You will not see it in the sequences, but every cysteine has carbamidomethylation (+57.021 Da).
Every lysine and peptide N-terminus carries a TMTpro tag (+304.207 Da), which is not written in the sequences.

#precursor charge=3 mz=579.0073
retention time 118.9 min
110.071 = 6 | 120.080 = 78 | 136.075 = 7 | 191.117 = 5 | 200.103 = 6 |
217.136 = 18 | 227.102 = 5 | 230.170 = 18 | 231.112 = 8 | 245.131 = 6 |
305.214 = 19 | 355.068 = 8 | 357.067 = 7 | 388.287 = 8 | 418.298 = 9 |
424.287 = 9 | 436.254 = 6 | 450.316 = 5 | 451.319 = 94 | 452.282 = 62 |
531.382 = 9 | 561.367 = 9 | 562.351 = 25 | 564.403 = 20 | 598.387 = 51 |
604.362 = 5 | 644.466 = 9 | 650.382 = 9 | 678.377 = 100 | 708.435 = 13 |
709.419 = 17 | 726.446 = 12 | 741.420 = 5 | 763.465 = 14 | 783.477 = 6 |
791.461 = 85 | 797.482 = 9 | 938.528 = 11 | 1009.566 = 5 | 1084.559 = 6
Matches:
#1 FPELFAQFK	near certain
Mods: only the fixed ones
Calculated mass: 1734.0002 Da
Mass error: -0.1 ppm
Explained intensity: 75%
Bonds covered: 7 of 8
Neutral mass: 1734.000 Da
Residues the ladder does not order: P2-E3
Labelled peaks: 678.377 b_3, 451.319 y_1, 791.461 b_4, 120.080 imm. F, 452.282 b_1, 598.387 y_2, 305.214 cleaved tag, 709.419 y_3-17, 763.465 a_4, 708.435 y_3-18, 726.446 y_3, 938.528 b_5, 424.287 a_1, 650.382 a_3, 797.482 y_4, 200.103 internal-AQ, 1009.566 b_6, 227.102 internal-PE

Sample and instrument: The sample originates from Mus musculus. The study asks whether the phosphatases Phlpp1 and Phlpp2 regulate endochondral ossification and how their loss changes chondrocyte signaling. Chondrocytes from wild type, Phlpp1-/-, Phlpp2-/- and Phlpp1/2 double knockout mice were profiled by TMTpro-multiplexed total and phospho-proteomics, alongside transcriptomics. Conditions of this sample: material: chondrocytes; extract: total protein (unenriched); fraction: 11. The proteins underwent trypsin digestion. The mass spectrometer was Orbitrap Fusion Lumos.